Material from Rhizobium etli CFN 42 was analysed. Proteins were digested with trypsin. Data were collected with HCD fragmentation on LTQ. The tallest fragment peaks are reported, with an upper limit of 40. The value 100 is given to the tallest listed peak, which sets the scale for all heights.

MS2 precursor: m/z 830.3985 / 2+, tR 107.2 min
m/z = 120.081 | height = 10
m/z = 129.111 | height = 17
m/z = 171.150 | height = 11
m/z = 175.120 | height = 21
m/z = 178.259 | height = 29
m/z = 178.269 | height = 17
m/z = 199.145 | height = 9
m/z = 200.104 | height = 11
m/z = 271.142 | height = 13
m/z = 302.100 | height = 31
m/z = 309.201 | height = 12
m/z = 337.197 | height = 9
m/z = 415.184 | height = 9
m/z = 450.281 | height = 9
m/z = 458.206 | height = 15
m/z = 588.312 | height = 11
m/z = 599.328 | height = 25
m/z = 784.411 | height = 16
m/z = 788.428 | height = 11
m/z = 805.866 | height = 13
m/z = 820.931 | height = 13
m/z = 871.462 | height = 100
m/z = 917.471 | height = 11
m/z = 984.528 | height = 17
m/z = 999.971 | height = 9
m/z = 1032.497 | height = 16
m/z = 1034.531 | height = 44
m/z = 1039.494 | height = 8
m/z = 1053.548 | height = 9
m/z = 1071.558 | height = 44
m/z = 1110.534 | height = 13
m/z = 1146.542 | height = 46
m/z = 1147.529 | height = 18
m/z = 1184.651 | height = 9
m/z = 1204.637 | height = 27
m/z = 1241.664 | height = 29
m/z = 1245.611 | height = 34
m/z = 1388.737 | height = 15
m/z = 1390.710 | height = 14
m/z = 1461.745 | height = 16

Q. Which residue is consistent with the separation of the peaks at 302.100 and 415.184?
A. A residue mass of 113.084, that of leucine or isoleucine (L/I), matches the observed gap of 113.084.

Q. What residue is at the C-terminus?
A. It is arginine (R).

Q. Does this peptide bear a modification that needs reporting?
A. No modifications to list.

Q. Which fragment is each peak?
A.
m/z 1146.542: y10
m/z 1245.611: y11
m/z 302.100: b3
m/z 175.120: y1
m/z 1032.497: y9
m/z 588.312: y5
m/z 788.428: y7
m/z 917.471: y8
m/z 415.184: b4

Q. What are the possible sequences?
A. DGEIVNDETVDQVAR, very high, 99%
Probably co-isolated: QAAFGLSISGQPGQAAR, 2+, precursor 829.94. Ions: b2 200.104, b3 271.142, y6 599.328, y8 784.411, y10 984.528, y11 1071.558, y13 1241.664, y14 1388.737